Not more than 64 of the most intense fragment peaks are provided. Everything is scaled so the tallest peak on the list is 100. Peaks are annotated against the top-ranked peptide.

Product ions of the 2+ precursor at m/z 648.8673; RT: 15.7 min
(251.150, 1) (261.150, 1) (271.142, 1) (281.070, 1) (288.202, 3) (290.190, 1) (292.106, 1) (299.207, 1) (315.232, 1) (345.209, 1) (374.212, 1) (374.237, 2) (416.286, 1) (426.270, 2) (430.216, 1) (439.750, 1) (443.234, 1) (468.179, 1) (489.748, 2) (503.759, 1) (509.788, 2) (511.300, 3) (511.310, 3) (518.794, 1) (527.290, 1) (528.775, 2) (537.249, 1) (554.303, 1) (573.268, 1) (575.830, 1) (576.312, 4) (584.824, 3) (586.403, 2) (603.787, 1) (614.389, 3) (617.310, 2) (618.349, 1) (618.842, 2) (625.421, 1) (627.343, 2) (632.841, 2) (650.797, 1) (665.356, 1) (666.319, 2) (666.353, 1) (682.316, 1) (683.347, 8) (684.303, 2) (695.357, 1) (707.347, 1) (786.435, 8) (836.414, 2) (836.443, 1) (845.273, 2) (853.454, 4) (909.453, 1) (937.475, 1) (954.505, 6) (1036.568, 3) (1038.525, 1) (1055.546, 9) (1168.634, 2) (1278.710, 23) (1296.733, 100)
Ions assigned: 374.237 = y3 +LNK, 511.300 = y4 +H, 683.347 = y6 +GD, 853.454 = y8 +GI, 954.505 = y9 +T, 1055.546 = y10 +T, 1168.634 = y11 +L, 584.824 = y11^2+, 614.389 = b6, 786.435 = b8 +GD, 1036.568 = b10 +HL, 518.794 = b10^2+, 666.319 = y6-NH3, 937.475 = y9-NH3, 1038.525 = y10-NH3, 576.312 = y11-NH3^2+, 426.270 = b4-H2O, 509.788 = b10-H2O^2+, 1296.733 = p
Best candidate: KLTTGIGDHLNK (0.99)
Calculated mass: 1295.7197 Da | Matched intensity: 65% | Bond coverage: 8 of 11 | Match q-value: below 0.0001 | Protein match: site-specific DNA-methyltransferase (adenine-specific) (hsdM, Q578W4) | Position in protein: 85-96 | Species: Brucella abortus | Observed mass: 1295.720 Da

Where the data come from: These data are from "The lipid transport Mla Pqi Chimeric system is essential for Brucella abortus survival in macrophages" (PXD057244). Source species: Brucella abortus. Proteolysis: trypsin. The mass spectrometer used for acquisition was timsTOF Pro.